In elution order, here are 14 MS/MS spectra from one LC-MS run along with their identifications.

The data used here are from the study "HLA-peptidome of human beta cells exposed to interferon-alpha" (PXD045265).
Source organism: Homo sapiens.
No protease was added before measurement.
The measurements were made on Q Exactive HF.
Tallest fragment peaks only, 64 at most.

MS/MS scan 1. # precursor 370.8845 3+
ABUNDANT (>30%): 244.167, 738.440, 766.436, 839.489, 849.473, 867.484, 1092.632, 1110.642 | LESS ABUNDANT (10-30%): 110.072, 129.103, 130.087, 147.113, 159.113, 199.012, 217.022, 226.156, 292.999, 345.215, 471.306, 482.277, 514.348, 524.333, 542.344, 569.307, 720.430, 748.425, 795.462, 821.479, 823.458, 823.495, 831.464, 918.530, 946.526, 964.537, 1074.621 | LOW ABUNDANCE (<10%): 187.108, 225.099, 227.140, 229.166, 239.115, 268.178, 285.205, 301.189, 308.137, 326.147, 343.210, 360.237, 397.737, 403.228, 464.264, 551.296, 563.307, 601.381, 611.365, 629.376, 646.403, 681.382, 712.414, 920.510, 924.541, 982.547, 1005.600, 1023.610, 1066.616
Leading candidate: SVRKASHTPK
Confidence in the match: 99%
PTMs: none
Backbone bonds with an ion: 9 of 9
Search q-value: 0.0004
Residues the ladder does not order: none
Identified fragments: precursor (1110.642), b7 (766.436), a7 (738.440), b8-18 (849.473), b8 (867.484), a8 (839.489), y2 (244.167), b9 (964.537), a2 (159.113), y1-18 (129.103), b7-18 (748.425), a5 (514.348), b5 (542.344), y1 (147.113), y4 (482.277), b5-18 (524.333), y3 (345.215), y1-17 (130.087), b4 (471.306), b9-18 (946.526), y2-18 (226.156), imm. H (110.072), y5 (569.307), y4-18 (464.264), b6 (629.376), internal HT (239.115), y2-17 (227.140), y8 (924.541), y5-18 (551.296), internal SHT (326.147), internal SH (225.099), y9 (1023.610), b3 (343.210), y9-18 (1005.600), a6 (601.381), b6-18 (611.365), internal RK (285.205), b2 (187.108), internal SHT-18 (308.137)

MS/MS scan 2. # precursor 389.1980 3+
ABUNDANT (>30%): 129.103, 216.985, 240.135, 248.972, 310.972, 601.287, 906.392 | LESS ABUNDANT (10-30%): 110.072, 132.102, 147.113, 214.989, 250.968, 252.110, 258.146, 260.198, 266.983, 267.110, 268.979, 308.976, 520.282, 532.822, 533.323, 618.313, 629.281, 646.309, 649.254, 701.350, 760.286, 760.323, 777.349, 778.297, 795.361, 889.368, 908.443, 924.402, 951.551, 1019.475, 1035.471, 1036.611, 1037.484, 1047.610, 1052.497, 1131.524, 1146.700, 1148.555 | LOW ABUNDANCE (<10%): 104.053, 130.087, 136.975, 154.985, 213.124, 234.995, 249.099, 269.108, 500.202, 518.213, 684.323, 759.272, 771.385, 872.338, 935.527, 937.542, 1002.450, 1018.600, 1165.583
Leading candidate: KEHNHMEKL
Confidence in the match: 99%
PTMs: none
Backbone bonds with an ion: 7 of 8
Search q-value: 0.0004
Residues the ladder does not order: N4-H5
Identified fragments: b7 (906.392), b2-18 (240.135), b7-17 (889.368), imm. H (110.072), b5-17 (629.281), y2 (260.198), y8-18 (1019.475), y1 (132.102), b6 (777.349), b5 (646.309), y8 (1037.484), a5 (618.313), y7 (908.443), y4 (520.282), b6-17 (760.323), b2 (258.146), internal EHNH (518.213), y6 (771.385), precursor (1165.583), imm. M (104.053)

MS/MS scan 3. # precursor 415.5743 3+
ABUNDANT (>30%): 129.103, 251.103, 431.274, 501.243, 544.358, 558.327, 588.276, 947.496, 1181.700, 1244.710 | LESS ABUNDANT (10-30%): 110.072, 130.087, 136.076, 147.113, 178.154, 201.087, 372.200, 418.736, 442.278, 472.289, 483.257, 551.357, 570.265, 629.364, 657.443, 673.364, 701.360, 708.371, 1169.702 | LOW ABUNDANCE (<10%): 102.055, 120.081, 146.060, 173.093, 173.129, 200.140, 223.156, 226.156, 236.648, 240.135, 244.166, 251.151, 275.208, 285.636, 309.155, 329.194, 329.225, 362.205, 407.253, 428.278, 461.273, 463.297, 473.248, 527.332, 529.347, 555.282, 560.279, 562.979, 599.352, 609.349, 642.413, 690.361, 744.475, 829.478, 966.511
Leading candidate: RTNESLIQRK
Confidence in the match: 99%
PTMs: none
Backbone bonds with an ion: 6 of 9
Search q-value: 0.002
Residues the ladder does not order: R1-N3, Q8-R9
Identified fragments: y1-18 (129.103), y4 (544.358), precursor (1244.710), y3 (431.274), b4 (501.243), b5 (588.276), b6 (701.360), y1 (147.113), b3 (372.200), y5 (657.443), a6 (673.364), y1-17 (130.087), b5-18 (570.265), imm. E (102.055), y6 (744.475), a5 (560.279), a4 (473.248), y4-17 (527.332), y5(2+) (329.225), b5-18(2+) (285.636)

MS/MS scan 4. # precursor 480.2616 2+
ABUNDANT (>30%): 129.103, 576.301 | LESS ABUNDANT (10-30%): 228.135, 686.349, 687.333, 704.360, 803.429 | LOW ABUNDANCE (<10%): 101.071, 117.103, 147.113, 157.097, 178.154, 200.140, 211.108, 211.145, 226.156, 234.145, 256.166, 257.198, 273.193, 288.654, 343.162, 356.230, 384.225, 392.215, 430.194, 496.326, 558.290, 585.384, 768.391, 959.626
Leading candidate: GVVQPSGTSK
Confidence in the match: 99%
PTMs: none
Backbone bonds with an ion: 6 of 9
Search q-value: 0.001
Residues the ladder does not order: G1-V2, P5-S6, G7-T8
Identified fragments: y6 (576.301), a2 (129.103), y8 (803.429), y7-17 (687.333), internal VQ (228.135), y7-18 (686.349), y7 (704.360), b3 (256.166), b2 (157.097), y6-18 (558.290), internal VQ-28 (200.140), y4 (392.215), y6(2+) (288.654), b4 (384.225), y1 (147.113), y2 (234.145), internal PSGT (343.162), internal PSGTS (430.194), imm. Q (101.071), a4 (356.230)

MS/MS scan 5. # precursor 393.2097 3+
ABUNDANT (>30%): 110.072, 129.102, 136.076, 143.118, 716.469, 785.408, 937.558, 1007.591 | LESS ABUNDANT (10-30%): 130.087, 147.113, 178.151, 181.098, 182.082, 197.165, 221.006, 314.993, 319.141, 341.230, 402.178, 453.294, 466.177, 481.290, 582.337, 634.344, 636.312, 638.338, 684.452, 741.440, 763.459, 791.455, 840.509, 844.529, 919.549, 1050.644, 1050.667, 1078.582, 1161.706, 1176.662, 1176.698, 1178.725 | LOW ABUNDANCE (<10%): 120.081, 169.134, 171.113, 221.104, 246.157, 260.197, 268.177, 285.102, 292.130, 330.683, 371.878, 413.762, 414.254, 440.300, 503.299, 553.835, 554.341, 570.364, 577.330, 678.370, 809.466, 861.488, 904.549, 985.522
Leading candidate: KRVNTLM[Oxidation]HY
Confidence in the match: 90%
PTMs: oxidation on M7
Backbone bonds with an ion: 3 of 8
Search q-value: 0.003
Residues the ladder does not order: K1-L6
Identified fragments: imm. Y (136.076), imm. H (110.072), b4-17 (481.290), y3-64 (402.178), y2 (319.141), b5-17 (582.337), y1 (182.082), y3 (466.177), y8-64 (985.522), b2-17 (268.177), precursor-64(3+) (371.878)

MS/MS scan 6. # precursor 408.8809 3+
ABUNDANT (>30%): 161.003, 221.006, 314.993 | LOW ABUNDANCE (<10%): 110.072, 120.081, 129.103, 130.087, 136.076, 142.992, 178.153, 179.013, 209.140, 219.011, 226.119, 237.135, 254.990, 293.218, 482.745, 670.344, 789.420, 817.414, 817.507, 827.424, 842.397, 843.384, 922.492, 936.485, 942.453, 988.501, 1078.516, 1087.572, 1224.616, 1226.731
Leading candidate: HVYRNFFNK
Confidence in the match: 90%
PTMs: none
Backbone bonds with an ion: 6 of 8
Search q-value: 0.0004
Residues the ladder does not order: Y3-N5
Identified fragments: y1-18 (129.103), imm. H (110.072), a6 (789.420), imm. F (120.081), a2 (209.140), b5 (670.344), y7 (988.501), y8 (1087.572), b2 (237.135), b6 (817.414), y1-17 (130.087), b8 (1078.516), imm. Y (136.076), b7(2+) (482.745)

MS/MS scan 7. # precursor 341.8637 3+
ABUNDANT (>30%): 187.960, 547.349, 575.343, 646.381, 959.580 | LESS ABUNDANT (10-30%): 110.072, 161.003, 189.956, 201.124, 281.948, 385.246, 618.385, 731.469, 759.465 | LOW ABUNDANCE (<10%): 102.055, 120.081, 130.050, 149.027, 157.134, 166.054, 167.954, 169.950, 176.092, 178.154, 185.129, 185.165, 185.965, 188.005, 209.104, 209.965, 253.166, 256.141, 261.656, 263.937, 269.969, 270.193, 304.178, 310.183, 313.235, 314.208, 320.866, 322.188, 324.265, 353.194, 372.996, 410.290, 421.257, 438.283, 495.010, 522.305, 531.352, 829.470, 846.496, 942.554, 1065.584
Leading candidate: IRAPHALVM[Oxidation]
Confidence in the match: 99%
PTMs: oxidation on M9
Backbone bonds with an ion: 6 of 8
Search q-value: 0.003
Residues the ladder does not order: I1-R2, A3-P4
Identified fragments: b5 (575.343), b6 (646.381), a5 (547.349), y2-64 (201.124), b7 (759.465), a6 (618.385), a7 (731.469), y4-64 (385.246), imm. H (110.072), y1 (166.054), y3-64 (314.208), b2 (270.193), b4 (438.283), b2-17 (253.166), y5-64 (522.305), a3 (313.235), y8-64 (846.496), a4 (410.290), internal AL-28 (157.134), internal HA (209.104), internal AL (185.129), b4-17 (421.257), internal HAL (322.188), y1-64 (102.055)

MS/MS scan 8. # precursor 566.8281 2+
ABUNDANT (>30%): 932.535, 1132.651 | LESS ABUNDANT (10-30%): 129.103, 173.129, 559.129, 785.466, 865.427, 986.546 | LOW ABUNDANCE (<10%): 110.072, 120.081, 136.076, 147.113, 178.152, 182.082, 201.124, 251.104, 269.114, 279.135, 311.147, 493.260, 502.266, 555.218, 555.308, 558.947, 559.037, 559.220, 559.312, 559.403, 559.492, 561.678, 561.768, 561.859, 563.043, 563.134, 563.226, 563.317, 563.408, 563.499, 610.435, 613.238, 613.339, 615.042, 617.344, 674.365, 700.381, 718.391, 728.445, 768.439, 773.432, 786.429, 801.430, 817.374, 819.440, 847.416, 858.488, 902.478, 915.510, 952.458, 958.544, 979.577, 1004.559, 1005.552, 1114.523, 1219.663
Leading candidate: SLFGPRSLQK
Confidence in the match: 99%
PTMs: none
Backbone bonds with an ion: 6 of 9
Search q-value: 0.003
Residues the ladder does not order: S1-L2, R6-L8
Identified fragments: precursor (1132.651), y8 (932.535), y1-18 (129.103), y7 (785.466), b9 (986.546), a2 (173.129), b2 (201.124), b8 (858.488), y8-17 (915.510), imm. F (120.081), y1 (147.113), y6 (728.445), b5 (502.266), y7-17 (768.439)

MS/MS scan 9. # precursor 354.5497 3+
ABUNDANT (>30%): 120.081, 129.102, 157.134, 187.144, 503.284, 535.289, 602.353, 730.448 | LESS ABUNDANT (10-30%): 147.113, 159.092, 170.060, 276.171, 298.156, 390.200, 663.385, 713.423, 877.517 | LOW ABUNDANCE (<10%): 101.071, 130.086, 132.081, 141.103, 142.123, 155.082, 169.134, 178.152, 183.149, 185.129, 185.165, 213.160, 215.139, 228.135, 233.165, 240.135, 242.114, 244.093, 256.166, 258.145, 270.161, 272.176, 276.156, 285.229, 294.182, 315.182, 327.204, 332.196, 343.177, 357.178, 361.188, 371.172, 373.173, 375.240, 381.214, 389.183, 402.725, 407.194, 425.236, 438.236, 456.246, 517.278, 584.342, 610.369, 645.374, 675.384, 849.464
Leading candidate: AIFKVLNEK
Confidence in the match: 99%
PTMs: none
Backbone bonds with an ion: 7 of 8
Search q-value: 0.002
Residues the ladder does not order: A1-I2
Identified fragments: y1-18 (129.102), y5 (602.353), a2 (157.134), y6 (730.448), imm. F (120.081), y4 (503.284), y3 (390.200), y7 (877.517), internal FK (276.171), y1 (147.113), y6-17 (713.423), y2-18 (258.145), y2 (276.156), y3-17 (373.173), y1-17 (130.086), internal FKV (375.240), b2 (185.129), internal VLN (327.204), internal NE (244.093), y5-18 (584.342), internal LN (228.135), internal LNE (357.178), internal VLNE (456.246), internal VL (213.160), b3 (332.196), internal VL-28 (185.165)

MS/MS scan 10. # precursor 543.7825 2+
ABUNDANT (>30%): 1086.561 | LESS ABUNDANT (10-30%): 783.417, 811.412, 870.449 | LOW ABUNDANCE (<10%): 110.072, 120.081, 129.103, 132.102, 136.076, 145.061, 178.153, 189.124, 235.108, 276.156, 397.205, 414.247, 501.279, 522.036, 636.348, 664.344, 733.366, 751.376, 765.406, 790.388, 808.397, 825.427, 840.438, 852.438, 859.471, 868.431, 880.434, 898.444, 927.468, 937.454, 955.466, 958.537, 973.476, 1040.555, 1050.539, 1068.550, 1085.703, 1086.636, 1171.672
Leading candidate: REKSYFSGL
Confidence in the match: 99%
PTMs: none
Backbone bonds with an ion: 6 of 8
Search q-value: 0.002
Residues the ladder does not order: R1-K3
Identified fragments: precursor (1086.561), a6 (783.417), b6 (811.412), a7 (870.449), b7 (898.444), b7-18 (880.434), b8 (955.466), b5 (664.344), imm. F (120.081), a8 (927.468), y2 (189.124), b8-18 (937.454), y3 (276.156), imm. Y (136.076), a5 (636.348), y1 (132.102), b4 (501.279), b3 (414.247), b6-18(2+) (397.205)

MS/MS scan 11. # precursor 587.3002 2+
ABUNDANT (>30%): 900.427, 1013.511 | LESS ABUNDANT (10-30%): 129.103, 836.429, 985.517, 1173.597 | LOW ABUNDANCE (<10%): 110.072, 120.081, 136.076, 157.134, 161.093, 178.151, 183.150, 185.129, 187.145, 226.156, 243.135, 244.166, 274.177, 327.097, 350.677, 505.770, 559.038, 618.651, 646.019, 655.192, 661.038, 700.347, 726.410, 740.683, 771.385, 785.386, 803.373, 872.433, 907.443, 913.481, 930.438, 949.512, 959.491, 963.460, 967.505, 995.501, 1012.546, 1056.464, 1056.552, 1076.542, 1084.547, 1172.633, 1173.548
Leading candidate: PLDRAM[Oxidation]AELAA
Confidence in the match: 99%
PTMs: oxidation on M6
Backbone bonds with an ion: 7 of 10
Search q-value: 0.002
Residues the ladder does not order: D3-M6
Identified fragments: b8 (900.427), b9 (1013.511), a9 (985.517), precursor (1173.597), b8-64 (836.429), a8 (872.433), b7 (771.385), b9-64 (949.512), y2 (161.093), b10 (1084.547), internal LA (185.129), b6 (700.347), b9-18 (995.501), a10 (1056.552), y9 (963.460), y3 (274.177), y10 (1076.542), b6(2+) (350.677), a2 (183.150), internal EL (243.135), y10-64 (1012.546), internal LA-28 (157.134)

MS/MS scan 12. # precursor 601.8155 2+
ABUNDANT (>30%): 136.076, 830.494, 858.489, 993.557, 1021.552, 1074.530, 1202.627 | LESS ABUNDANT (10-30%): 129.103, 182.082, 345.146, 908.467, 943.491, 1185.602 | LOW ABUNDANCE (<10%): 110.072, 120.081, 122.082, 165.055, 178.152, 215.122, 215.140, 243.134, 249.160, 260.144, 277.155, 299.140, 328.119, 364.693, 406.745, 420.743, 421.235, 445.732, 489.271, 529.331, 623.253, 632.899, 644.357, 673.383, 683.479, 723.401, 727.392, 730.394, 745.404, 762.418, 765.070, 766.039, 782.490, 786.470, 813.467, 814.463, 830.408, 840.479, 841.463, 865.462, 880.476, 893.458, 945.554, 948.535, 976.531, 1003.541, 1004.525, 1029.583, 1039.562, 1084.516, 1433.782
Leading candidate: KMLRDTLYY
Confidence in the match: 99%
PTMs: none
Backbone bonds with an ion: 8 of 8
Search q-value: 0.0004
Residues the ladder does not order: none
Identified fragments: b8 (1021.552), b7 (858.489), precursor (1202.627), a8 (993.557), y8 (1074.530), a7 (830.494), imm. Y (136.076), y2 (345.146), y7 (943.491), y1 (182.082), b7-17 (841.463), b6 (745.404), b8-17 (1004.525), b5 (644.357), b8-18 (1003.541), b7-18(2+) (420.743), b6-18 (727.392), b7-17(2+) (421.235), internal LY-28 (249.160), y6 (830.408), b6-17(2+) (364.693), b4 (529.331), b7-18 (840.479), internal TL (215.140), internal LY (277.155), b2 (260.144)

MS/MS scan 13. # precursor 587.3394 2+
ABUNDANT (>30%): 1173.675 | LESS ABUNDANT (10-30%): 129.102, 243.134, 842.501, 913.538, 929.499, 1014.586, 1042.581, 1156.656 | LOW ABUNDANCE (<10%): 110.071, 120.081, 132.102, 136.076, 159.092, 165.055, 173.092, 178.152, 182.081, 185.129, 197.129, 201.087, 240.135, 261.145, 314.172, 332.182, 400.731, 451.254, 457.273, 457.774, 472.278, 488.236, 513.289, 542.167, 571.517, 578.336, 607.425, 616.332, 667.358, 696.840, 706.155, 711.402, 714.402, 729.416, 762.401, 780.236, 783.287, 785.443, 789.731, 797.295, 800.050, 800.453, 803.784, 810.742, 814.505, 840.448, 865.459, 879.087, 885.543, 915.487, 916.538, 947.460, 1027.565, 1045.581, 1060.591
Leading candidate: KETEKIIAEL
Confidence in the match: 99%
PTMs: none
Backbone bonds with an ion: 8 of 9
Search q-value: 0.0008
Residues the ladder does not order: T3-E4
Identified fragments: precursor (1173.675), b9 (1042.581), b7 (842.501), b8 (913.538), y2-18 (243.134), a9 (1014.586), y8 (916.538), y9 (1045.581), a8 (885.543), b6 (729.416), b2-18 (240.135), b5 (616.332), precursor-18(2+) (578.336), b6-18 (711.402), y2 (261.145), y3 (332.182), a7 (814.505), y1 (132.102), b8(2+) (457.273), y3-18 (314.172), b4 (488.236), internal TEKI (472.278), y9-18 (1027.565)

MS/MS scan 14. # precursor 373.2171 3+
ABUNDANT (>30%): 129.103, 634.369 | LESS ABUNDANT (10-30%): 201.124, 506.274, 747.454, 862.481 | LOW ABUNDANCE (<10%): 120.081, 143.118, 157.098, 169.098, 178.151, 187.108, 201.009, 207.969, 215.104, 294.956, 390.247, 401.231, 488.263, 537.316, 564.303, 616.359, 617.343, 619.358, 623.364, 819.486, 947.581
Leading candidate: GVVDIPFRSK
Confidence in the match: 99%
PTMs: none
Backbone bonds with an ion: 6 of 9
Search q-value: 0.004
Residues the ladder does not order: G1-V2, R8-K10
Identified fragments: y5 (634.369), a2 (129.103), y6 (747.454), y7 (862.481), internal VD (215.104), y4 (537.316), y5-17 (617.343), b2 (157.098), internal VD-28 (187.108), y5-18 (616.359), internal PFR (401.231), imm. F (120.081), y3 (390.247), internal PFRS (488.263)